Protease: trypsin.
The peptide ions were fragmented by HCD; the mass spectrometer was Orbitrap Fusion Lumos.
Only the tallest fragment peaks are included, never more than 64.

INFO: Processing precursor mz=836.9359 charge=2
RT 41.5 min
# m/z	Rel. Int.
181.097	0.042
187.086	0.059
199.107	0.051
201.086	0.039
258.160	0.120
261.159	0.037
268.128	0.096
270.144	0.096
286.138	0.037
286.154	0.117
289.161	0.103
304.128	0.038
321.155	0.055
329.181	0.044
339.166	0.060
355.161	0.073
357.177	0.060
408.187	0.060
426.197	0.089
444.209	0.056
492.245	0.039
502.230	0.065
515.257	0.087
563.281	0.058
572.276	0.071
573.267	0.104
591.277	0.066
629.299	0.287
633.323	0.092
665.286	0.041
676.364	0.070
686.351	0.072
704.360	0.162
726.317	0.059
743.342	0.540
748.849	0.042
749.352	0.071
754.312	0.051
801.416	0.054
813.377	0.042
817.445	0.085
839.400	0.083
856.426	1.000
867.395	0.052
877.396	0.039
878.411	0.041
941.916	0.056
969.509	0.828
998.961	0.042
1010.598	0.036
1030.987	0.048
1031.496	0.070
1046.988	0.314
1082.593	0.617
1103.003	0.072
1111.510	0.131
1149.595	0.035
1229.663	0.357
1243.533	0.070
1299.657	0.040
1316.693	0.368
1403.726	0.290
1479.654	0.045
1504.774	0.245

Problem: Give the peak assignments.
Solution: 289.16 y2+ +NR | 515.26 y4+ +PE | 572.28 y5+ +G | 629.30 y6+ +G | 743.34 y7+ +N | 856.43 y8+ +L | 969.51 y9+ +I | 1082.59 y10+ +L | 1229.66 y11+ +F | 1316.69 y12+ +S | 1403.73 y13+ +S | 1504.77 y14+ +T | 801.42 y15++ +P | 270.14 b3+ +APT | 357.18 b4+ +S | 444.21 b5+ +S | 591.28 b6+ +F | 704.36 b7+ +L | 817.45 b8+ +I | 726.32 y7-NH3+ | 839.40 y8-NH3+ | 1299.66 y12-NH3+ | 339.17 b4-H2O+ | 426.20 b5-H2O+ | 573.27 b6-H2O+ | 686.35 b7-H2O+ | 329.18 a4+ | 563.28 a6+ | 676.36 a7+ | 181.10 int. PT-H2O | 199.11 int. PT | 261.16 int. FL | 268.13 int. PTS-H2O | 286.14 int. PTS | 633.32 int. PTSSFL

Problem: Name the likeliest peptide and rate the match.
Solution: APTSSFLILNGGPENR, probability 0.99

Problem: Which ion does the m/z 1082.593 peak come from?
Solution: m/z 1082.593 is y10+: the last 10 residues (LILNGGPENR), charge 1+.

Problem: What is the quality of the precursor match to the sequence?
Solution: Theoretical m/z 836.9363; mass error -0.5 ppm.

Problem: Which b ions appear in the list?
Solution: b3, b4, b5, b6, b7 and b8.

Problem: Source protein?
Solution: Cholesterol oxidase (CTHT_0027980, G0S7F7, Chaetomium thermophilum), residues 17 to 32.